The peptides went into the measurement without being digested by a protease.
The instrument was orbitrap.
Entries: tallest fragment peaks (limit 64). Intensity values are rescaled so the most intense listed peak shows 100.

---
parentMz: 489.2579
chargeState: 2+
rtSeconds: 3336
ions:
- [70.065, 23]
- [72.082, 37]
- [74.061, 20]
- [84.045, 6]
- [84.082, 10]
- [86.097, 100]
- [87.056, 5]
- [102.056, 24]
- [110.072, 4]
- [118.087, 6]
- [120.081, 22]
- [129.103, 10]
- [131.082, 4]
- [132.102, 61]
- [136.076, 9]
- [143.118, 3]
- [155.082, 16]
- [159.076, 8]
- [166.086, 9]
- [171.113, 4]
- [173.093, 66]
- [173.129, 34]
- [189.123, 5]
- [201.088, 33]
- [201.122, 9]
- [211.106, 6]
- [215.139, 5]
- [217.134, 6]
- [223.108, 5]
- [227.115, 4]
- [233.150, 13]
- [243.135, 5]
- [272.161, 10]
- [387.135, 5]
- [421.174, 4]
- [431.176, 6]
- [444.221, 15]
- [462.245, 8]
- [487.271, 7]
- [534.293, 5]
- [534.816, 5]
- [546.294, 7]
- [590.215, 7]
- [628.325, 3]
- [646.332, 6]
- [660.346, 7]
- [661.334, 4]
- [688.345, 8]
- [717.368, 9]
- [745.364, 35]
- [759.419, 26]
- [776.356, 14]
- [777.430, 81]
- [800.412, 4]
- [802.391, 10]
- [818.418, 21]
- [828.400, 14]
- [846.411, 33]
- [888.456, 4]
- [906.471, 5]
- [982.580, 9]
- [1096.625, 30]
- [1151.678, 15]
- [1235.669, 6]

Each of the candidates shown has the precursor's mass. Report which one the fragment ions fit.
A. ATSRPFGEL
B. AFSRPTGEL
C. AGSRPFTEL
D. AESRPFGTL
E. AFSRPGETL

(D)
Matched b and y fragment ions: 6 for A, 6 for B, 4 for C, 10 for D and 6 for E.

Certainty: 99%
Assigned peaks: 70.07 -> Imm-P, 74.06 -> Imm-T, 84.05 -> Imm-E-H2O, 86.10 -> Imm-L/I, 102.06 -> Imm-E, 120.08 -> Imm-F, 131.08 -> int. GT-CO, 132.10 -> y1+, 159.08 -> int. GT, 173.09 -> a2+, 201.09 -> b2+, 215.14 -> y2-H2O+, 233.15 -> y2+, 272.16 -> y3-H2O+, 444.22 -> b4+, 534.29 -> y5+, 660.35 -> a6+, 688.35 -> b6+, 717.37 -> a7+, 745.36 -> b7+, 759.42 -> y7-H2O+, 777.43 -> y7+, 818.42 -> a8+, 828.40 -> b8-H2O+, 846.41 -> b8+, 888.46 -> y8-H2O+, 906.47 -> y8+